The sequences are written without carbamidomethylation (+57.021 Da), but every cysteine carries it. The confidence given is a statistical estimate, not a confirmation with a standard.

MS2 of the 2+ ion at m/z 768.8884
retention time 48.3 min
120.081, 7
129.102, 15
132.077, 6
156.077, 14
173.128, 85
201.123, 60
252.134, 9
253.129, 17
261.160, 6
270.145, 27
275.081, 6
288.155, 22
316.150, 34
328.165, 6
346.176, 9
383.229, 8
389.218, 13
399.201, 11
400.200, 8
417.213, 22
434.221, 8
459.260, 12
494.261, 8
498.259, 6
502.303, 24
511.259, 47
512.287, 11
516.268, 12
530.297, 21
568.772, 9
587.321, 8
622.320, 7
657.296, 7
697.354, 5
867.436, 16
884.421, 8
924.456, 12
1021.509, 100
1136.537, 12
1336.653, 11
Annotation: y1+ = 156.077; y2+ = 253.129; y3+ = 400.200; y5+ = 657.296; y7+ = 867.436; y7++ = 434.221; y8+ = 924.456; y9+ = 1021.509; y9++ = 511.259; y10+ = 1136.537; y10++ = 568.772; y12+ = 1336.653; b2+ = 201.123; b3+ = 288.155; b5+ = 516.268; b3-H2O+ = 270.145; b4-H2O+ = 383.229; b5-H2O+ = 498.259; a2+ = 173.128; int(PGP) = 252.134; int(SLD) = 316.150; int(PGPLE) = 494.261; int(PGPLEQ) = 622.320; F immonium = 120.081
Assignment: TVSLDPGPLEQFPH (0.99)
Chemical formula: C70H105N17O22; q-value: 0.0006; Species: Homo sapiens; Termini: one end was not made by the enzyme

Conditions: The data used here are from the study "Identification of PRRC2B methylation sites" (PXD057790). The material is from Homo sapiens. Sample details: strain: HEK 293T; extract: chymotrypsin digest. Proteins were digested with chymotrypsin. Instrument: Q Exactive (fragmentation by HCD).